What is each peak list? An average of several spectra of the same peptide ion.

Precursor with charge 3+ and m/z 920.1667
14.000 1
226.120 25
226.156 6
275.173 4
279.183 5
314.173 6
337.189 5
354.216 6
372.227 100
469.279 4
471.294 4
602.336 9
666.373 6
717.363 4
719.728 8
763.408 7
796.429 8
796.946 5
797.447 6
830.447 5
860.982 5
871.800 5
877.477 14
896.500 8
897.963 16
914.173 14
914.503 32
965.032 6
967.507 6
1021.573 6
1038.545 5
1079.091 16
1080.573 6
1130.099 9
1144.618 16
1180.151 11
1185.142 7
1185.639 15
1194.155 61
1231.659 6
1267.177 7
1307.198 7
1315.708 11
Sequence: KPATAGMENRKPVVLQAHLDMVPQK 99%
Calculated mass: 2757.4782 Da
Explained intensity: 69%
Bonds covered: 12 of 24
Protein match: Cytosol non-specific dipeptidase (pepD, P15288)
Location: 59-83
Species: Escherichia coli
Labelled peaks: 372.227 y3, 914.503 precursor-NH3^3, 226.120 int. PQ, 1144.618 b21^2, 1079.091 b20^2, 1185.639 b22-NH3^2, 914.173 precursor-H2O^3, 877.477 y24^3, 1315.708 y24^2, 602.336 y5, 896.500 b17^2, 1267.177 y23^2, 1307.198 y24-NH3^2, 1185.142 b22-H2O^2, 965.032 b18^2, 967.507 y8, 1021.573 b19^2, 354.216 y3-H2O, 1231.659 y22^2, 226.156 b2, 860.982 b16^2, 1038.545 y9, 279.183 b3-H2O, 830.447 y7, 717.363 y6, 275.173 y2, 471.294 y4, 469.279 b5

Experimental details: The origin of the sample is Escherichia coli. The experiment used HCD for fragmentation.